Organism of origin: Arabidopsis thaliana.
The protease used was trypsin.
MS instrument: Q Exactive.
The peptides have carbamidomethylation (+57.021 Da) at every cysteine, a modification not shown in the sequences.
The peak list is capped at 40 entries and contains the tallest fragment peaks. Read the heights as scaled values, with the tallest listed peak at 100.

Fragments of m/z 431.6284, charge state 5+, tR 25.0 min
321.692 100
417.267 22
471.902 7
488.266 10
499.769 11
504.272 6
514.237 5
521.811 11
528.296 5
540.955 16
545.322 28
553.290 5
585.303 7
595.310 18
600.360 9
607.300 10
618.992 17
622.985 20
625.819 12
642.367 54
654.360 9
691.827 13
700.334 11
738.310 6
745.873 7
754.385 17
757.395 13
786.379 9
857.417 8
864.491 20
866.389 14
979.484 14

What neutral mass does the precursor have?
The m/z less the proton mass (1.00728), all multiplied by 5, is 2153.106 Da.

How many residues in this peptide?
17 residues long.

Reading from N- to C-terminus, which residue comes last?
Arginine, i.e. R.

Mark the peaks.
y5++ = 321.692, y8++ = 499.769, y4-NH3 = 528.296, y13+++ = 540.955, y4 = 545.322, y14+++ = 595.310, y15+++ = 618.992, y10++ = 625.819, y5 = 642.367, y12-NH3++ = 745.873, y12++ = 754.385, y6 = 757.395

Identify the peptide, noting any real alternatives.
IWAYIKEHDLQDPQNKR (0.99)

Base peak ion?
m/z 321.692 is assigned as y5++, that is, the last 5 residues (PQNKR), charge 2+.

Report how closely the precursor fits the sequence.
Referenced to the computed m/z of 431.6276, the error is +1.8 ppm.